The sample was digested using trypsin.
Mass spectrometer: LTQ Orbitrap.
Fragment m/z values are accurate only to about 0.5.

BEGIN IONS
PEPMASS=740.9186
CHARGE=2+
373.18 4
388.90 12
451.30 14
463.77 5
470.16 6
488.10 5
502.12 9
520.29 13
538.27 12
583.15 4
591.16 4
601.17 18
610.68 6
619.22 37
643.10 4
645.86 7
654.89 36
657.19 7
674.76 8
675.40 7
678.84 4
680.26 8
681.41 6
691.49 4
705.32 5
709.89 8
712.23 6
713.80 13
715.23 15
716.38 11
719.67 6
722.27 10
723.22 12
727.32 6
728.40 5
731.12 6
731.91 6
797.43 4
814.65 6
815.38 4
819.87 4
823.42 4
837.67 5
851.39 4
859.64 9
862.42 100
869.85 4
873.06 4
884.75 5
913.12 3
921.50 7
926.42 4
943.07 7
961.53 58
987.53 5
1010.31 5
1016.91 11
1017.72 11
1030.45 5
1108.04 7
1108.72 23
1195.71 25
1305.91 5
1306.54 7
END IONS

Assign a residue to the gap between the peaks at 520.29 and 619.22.
A gap of 98.93 fits valine (V), residue mass 99.07.

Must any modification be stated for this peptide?
No, there is none to report.

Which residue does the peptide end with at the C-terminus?
R (arginine).

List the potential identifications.
TALSFVNPLSYLR (0.99)

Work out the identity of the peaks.
b4 at 373.18, y3 at 451.30, b5-H2O at 502.12, b5 at 520.29, y4 at 538.27, b6 at 619.22, y11++ at 654.89, y7 at 862.42, b9-NH3 at 926.42, y8 at 961.53, b10 at 1030.45, y9 at 1108.72, y10 at 1195.71

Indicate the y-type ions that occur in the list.
y3, y4, y7, y8, y9, y10 and y11.

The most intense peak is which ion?
What appears at m/z 862.42 is y7, namely the last 7 residues (NPLSYLR), charge 1+.